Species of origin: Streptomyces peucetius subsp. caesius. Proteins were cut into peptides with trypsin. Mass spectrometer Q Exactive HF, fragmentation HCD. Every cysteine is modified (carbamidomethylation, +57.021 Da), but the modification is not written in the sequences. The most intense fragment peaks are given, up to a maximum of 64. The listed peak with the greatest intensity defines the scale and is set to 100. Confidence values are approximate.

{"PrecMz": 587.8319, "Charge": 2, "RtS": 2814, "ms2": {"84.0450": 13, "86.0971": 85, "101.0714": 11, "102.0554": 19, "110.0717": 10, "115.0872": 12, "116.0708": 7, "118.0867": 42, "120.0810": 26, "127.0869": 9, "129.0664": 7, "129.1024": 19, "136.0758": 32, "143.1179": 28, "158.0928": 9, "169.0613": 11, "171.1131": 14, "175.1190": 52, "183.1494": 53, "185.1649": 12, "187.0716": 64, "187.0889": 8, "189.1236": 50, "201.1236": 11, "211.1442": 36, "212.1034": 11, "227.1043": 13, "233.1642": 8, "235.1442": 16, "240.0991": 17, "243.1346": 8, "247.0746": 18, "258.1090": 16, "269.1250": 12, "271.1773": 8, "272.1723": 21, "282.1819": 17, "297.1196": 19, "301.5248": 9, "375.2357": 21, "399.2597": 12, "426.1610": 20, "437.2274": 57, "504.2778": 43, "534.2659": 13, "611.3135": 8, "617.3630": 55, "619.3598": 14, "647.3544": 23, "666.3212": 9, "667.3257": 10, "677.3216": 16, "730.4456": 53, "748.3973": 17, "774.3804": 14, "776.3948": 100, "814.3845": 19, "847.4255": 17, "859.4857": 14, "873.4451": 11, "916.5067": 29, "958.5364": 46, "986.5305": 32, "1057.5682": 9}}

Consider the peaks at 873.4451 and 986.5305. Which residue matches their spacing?
The step is 113.0854; leucine or isoleucine (L/I) has residue mass 113.0841 and matches it.

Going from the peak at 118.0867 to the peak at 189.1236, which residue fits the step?
That is a gap of 71.0369, so it matches alanine (A) (residue mass 71.0371).

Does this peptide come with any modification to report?
No modifications to list.

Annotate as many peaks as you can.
{"b(6)": 776.3948, "Imm-L/I": 86.0971, "b(7)++": 437.2274, "y(2)": 189.1236, "a(8)": 958.5364, "y(1)": 118.0867, "b(8)": 986.5305, "Imm-Y": 136.0758, "b(5)": 647.3544, "Imm-E": 102.0554, "int. PLA": 282.1819, "a(6)": 748.3973, "a(2)": 235.1442, "a(5)": 619.3598, "y(2)-H2O": 171.1131, "b(4)": 534.2659, "Imm-E-H2O": 84.0450, "y(4)": 399.2597, "b(7)": 873.4451, "b(9)": 1057.5682}

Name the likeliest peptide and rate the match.
VYRDLEPLAV [90%]
Further peaks fit a co-eluting peptide: EGAGELLESIR (2+, m/z 587.31): y(1) 175.1190, b(2) 187.0716, b(3) 258.1090, y(3) 375.2357, y(4) 504.2778, y(5) 617.3630, y(6) 730.4456, y(7) 859.4857, y(8) 916.5067